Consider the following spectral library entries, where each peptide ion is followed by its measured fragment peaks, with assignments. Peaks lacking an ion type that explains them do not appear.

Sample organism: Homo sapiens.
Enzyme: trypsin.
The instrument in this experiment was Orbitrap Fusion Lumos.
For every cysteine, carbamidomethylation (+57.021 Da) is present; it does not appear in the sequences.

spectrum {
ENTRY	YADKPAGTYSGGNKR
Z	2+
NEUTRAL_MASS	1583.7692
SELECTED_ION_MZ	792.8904
#m/e|int|Ion
136.076|36|imm Y
175.118|47|y(1)
207.113|55|a(2)
226.118|146|int. PAG
235.108|46|b(2)
244.129|174|int. DK
315.166|32|int. ADK
350.134|107|b(3)
460.217|24|b(4)-H2O
478.231|41|b(4)
554.282|76|y(11) 2+
575.285|15|b(5)
609.328|25|y(12)-H2O 2+
618.330|147|y(6)
667.336|16|y(13)-NH3 2+
675.843|55|y(13) 2+
781.395|52|y(7)
783.889|30|prec-H2O 2+
784.383|55|prec-NH3 2+
882.440|30|y(8)
939.460|87|y(9)
1010.502|80|y(10)
1089.534|29|y(11)-H2O
1090.535|47|y(11)-NH3
1107.553|999|y(11)
1350.661|16|y(13)
}
Reliability: confident, 99%

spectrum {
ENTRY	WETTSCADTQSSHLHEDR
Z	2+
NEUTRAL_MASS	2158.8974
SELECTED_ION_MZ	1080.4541
#m/e|int|Ion
175.118|479|y(1)
290.147|429|y(2)
316.128|496|b(2)
419.189|364|y(3)
556.246|965|y(4)
669.335|430|y(5)
806.389|563|y(6)
893.417|384|y(7)
922.896|616|y(16) 2+
980.448|600|y(8)
1071.451|404|prec-H2O 2+
1071.936|744|prec-NH3 2+
1209.562|999|y(10)
1324.586|696|y(11)
1395.609|576|y(12)
1555.658|563|y(13)
1642.705|573|y(14)
1743.766|345|y(15)
}
Reliability: confident, 99%

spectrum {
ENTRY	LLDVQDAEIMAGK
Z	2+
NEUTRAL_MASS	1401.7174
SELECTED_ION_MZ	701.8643
#m/e|int|Ion
129.102|258|y(1)-H2O
130.086|80|y(1)-NH3
147.112|160|y(1)
187.107|148|y(2)-NH3
199.180|999|a(2)
204.134|216|y(2)
227.176|331|b(2)
342.204|440|b(3)
406.214|280|y(4)
444.175|145|int. QDAE
519.299|188|y(5)
522.264|106|y(10)-H2O 2+
962.469|390|y(9)
1043.524|334|y(10)-H2O
1061.541|191|y(10)
1176.565|629|y(11)
1289.651|88|y(12)
}
Reliability: fairly confident, 95%